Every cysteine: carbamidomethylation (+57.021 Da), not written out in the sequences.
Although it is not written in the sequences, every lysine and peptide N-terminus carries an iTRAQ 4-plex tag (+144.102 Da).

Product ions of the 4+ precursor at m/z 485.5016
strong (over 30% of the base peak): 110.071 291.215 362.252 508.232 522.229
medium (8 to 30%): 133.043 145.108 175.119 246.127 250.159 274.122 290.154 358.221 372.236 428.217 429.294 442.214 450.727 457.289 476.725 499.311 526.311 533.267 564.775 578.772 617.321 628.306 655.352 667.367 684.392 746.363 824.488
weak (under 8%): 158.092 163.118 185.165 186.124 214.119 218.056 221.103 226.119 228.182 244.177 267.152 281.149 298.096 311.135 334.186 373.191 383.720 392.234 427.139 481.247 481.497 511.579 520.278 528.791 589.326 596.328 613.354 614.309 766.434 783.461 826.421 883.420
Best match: VNVCEHCLVANHAK
Confidence in the match: 0.99
Calculated mass: 1937.9808 Da
Source protein: Zinc finger protein-like 1 (Zfpl1, Q9DB43)
Residues: 21-34
Measured neutral mass: 1937.977 Da
Peak labels: 110.07 = Imm-H | 133.04 = Imm-C(cam) | 145.11 = cleaved tag | 186.12 = int NV-CO | 214.12 = int NV | 244.18 = b1 | 246.13 = int CL-CO | 250.16 = y3++ | 274.12 = int CL | 291.22 = y1 | 298.10 = int HC | 334.19 = y5-NH3++ | 358.22 = b2 | 362.25 = y2 | 373.19 = int CLV | 383.72 = y6-NH3++ | 392.23 = y6++ | 427.14 = int CEH | 429.29 = a3 | 442.21 = b6++ | 457.29 = b3 | 481.25 = parent-NH3++++ | 481.50 = parent-NH3++++ M+1 | 499.31 = y3 | 520.28 = y8-NH3++ | 522.23 = b7++ | 528.79 = y8++ | 578.77 = b8++ | 589.33 = a4 | 596.33 = y4-NH3 | 613.35 = y4 | 617.32 = b4 | 628.31 = b9++ | 667.37 = y5-NH3 | 684.39 = y5 | 746.36 = b5 | 766.43 = y6-NH3 | 783.46 = y6 | 883.42 = b6

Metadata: Species of origin: Mus musculus. Experimental condition: material: sperm; itraq mix: Cmtm4 knockout and wild type. Proteins were subjected to digestion with trypsin. Data acquired on Q Exactive.